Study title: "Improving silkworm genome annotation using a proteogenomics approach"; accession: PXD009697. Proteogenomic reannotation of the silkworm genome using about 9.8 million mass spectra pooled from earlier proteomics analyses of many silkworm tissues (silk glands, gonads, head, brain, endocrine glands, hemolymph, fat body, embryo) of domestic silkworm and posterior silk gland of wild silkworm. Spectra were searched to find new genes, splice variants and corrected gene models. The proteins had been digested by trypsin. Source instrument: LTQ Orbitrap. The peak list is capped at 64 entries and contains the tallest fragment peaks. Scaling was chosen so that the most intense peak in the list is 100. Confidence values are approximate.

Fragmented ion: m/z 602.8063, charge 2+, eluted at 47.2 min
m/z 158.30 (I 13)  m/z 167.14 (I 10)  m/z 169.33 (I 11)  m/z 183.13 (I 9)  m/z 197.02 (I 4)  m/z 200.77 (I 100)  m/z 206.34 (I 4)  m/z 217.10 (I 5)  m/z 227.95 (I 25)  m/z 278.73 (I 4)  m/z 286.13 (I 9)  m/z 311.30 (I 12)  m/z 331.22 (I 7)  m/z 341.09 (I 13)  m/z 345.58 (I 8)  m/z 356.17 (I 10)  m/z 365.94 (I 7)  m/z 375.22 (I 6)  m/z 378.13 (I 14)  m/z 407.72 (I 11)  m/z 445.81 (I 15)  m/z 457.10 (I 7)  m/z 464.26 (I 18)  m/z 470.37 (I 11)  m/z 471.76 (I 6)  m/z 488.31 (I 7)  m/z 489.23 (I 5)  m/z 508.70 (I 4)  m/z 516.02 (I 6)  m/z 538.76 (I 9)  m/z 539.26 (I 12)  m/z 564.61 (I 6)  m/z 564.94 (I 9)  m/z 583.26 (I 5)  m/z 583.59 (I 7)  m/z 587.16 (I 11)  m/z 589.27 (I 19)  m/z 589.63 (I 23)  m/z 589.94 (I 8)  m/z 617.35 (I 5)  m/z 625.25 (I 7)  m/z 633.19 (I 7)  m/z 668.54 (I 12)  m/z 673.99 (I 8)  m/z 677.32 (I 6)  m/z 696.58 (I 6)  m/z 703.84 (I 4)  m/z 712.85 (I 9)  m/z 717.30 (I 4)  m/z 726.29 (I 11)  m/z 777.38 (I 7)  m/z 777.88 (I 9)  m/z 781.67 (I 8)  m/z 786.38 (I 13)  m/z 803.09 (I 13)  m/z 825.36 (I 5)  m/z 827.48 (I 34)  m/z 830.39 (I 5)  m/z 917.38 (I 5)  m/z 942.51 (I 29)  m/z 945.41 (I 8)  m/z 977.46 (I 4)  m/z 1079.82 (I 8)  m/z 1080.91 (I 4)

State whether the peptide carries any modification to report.
Yes. Reportable: deamidation on N2 and deamidation on N8.

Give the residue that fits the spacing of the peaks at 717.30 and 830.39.
The two peaks differ by 113.09; this matches leucine or isoleucine (L/I), residue mass 113.08.

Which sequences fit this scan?
FN(+0.98)DPIEIN(+0.98)LK
Assignment confidence: very high
Next best: none found

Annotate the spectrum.
mz,ion
375.22,y3
378.13,b3
471.76,y8++
488.31,y4
617.35,y5
717.30,b6
827.48,y7
830.39,b7
942.51,y8
945.41,b8

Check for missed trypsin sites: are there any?
Zero missed sites.